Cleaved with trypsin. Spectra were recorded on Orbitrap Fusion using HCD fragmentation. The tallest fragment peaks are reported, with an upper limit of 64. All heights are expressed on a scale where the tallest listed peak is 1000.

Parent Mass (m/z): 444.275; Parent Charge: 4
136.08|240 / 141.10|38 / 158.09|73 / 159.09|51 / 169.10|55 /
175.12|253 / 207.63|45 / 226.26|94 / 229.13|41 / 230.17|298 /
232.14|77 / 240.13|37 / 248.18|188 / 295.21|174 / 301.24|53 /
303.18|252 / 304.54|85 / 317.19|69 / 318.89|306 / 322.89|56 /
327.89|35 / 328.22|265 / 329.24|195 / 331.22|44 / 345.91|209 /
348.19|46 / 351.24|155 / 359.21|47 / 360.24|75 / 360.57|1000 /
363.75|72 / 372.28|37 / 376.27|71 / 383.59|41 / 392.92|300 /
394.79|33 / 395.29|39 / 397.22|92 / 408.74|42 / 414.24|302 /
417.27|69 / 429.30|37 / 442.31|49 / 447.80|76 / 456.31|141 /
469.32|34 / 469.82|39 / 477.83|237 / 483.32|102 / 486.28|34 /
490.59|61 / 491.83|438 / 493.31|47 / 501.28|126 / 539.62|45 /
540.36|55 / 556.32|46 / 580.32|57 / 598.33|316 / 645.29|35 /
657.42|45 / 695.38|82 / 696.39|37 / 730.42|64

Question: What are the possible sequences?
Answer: (tmt)-RK(tmt)PAAPPPSPAAR 0.99

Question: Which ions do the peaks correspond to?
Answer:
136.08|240 n/a / 141.10|38 int PA-CO / 158.09|73 y1-NH3 / 159.09|51 n/a / 169.10|55 int PA /
175.12|253 y1 / 207.63|45 y4^2 / 226.26|94 n/a / 229.13|41 y2-NH3 / 230.17|298 cleaved tag /
232.14|77 n/a / 240.13|37 int PAA / 248.18|188 n/a / 295.21|174 n/a / 301.24|53 n/a /
303.18|252 n/a / 304.54|85 b4^3 / 317.19|69 y3 / 318.89|306 n/a / 322.89|56 n/a /
327.89|35 n/a / 328.22|265 b5^3 / 329.24|195 n/a / 331.22|44 n/a / 345.91|209 n/a /
348.19|46 y7^2 / 351.24|155 n/a / 359.21|47 n/a / 360.24|75 n/a / 360.57|1000 b6^3 /
363.75|72 b2-NH3^2 / 372.28|37 n/a / 376.27|71 n/a / 383.59|41 n/a / 392.92|300 b7^3 /
394.79|33 n/a / 395.29|39 n/a / 397.22|92 y4-NH3 / 408.74|42 n/a / 414.24|302 y4 /
417.27|69 n/a / 429.30|37 n/a / 442.31|49 n/a / 447.80|76 b4-NH3^2 / 456.31|141 b4^2 /
469.32|34 n/a / 469.82|39 n/a / 477.83|237 n/a / 483.32|102 b5-NH3^2 / 486.28|34 n/a /
490.59|61 n/a / 491.83|438 b5^2 / 493.31|47 n/a / 501.28|126 y5 / 539.62|45 n/a /
540.36|55 b6^2 / 556.32|46 n/a / 580.32|57 y6-H2O / 598.33|316 y6 / 645.29|35 n/a /
657.42|45 n/a / 695.38|82 y7 / 696.39|37 n/a / 730.42|64 n/a

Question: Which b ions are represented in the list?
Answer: b4, b5, b6 and b7.

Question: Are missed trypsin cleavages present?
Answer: The enzyme failed to cut after R1, giving a count of 1.

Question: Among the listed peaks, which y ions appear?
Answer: y1, y3, y4, y5, y6 and y7.